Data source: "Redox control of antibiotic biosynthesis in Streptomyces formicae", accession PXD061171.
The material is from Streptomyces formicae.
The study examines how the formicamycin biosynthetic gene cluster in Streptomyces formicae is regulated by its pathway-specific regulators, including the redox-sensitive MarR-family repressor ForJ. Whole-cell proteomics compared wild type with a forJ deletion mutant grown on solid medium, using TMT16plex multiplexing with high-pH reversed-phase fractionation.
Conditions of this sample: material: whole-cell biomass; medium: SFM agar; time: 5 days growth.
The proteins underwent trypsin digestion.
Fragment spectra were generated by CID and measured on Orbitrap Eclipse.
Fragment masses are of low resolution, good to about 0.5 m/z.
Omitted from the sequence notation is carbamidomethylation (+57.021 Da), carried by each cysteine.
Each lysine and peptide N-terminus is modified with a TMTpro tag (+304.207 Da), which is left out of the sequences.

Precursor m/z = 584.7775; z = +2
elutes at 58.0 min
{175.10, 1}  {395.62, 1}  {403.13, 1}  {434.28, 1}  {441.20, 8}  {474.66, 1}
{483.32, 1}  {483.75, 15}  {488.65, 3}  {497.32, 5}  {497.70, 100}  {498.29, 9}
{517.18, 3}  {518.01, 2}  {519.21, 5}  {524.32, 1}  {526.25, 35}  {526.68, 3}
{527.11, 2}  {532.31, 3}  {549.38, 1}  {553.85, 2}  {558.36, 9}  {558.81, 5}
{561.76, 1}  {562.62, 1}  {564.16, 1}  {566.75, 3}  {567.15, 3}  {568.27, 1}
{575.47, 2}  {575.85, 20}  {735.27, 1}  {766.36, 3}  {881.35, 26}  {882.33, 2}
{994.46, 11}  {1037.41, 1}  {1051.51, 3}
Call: EDGCDIGV
Confidence: 99%
Lower-ranked matches: nothing close
Chemical formula: C41[13C]7H78N10[15N]2O19S
Explained intensity: 23%
Bonds covered: 4 of 7
Protein's organism: Streptomyces formicae
Precursor neutral mass: 1167.540 Da
Stretches of unproven order: E1-C4
Identified fragments:
* 881.35 = b(5)
* 575.85 = p-H2O²⁺
* 994.46 = b(6)
* 1051.51 = b(7)
* 766.36 = b(4)
* 532.31 = b(2)-NH3
* 882.33 = b(5)+i
* 175.10 = y(2)